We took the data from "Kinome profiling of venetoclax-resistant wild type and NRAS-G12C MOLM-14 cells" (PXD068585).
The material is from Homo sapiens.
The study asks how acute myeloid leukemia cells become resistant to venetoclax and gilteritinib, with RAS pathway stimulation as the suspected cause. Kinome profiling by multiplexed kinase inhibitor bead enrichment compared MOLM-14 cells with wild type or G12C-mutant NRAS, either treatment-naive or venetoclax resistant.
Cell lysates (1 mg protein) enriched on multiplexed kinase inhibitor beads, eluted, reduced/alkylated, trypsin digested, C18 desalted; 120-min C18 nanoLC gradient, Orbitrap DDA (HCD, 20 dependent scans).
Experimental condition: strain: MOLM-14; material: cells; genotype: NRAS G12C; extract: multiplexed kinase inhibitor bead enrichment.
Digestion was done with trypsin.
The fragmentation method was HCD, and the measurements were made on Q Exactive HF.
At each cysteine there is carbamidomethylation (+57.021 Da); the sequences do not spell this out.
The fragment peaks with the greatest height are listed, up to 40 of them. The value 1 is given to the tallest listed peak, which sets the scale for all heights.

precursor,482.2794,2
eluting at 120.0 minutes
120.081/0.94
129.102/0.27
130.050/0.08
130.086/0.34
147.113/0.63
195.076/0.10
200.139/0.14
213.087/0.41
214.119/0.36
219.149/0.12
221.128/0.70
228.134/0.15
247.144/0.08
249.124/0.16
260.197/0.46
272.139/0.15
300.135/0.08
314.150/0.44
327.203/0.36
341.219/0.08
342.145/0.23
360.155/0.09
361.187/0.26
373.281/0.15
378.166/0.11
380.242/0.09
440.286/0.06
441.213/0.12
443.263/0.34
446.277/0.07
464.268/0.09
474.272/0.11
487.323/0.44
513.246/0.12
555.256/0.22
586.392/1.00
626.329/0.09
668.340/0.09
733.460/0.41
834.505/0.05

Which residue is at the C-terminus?
Lysine (K).

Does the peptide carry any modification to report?
The answer is yes: acetylation on the N-terminus.

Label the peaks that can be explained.
147.113 y1 | 260.197 y2 | 373.281 y3 | 487.323 y4 | 586.392 y5 | 733.460 y6 | 834.505 y7 | 130.050 b1 | 378.166 b3 | 129.102 y1-H2O | 130.086 y1-NH3 | 213.087 b2-H2O | 360.155 b3-H2O | 200.139 internal NI-CO | 214.119 internal VN | 219.149 internal FV-CO | 221.128 internal TF-CO | 228.134 internal NI | 247.144 internal FV | 249.124 internal TF | 327.203 internal VNI | 341.219 internal NIL | 361.187 internal FVN | 440.286 internal VNIL | 474.272 internal FVNI | 120.081 imm F

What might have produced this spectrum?
1. (ac)-STFVNILK - 90%

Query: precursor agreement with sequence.
Since the calculated m/z is 482.2791, the error works out to +0.6 ppm.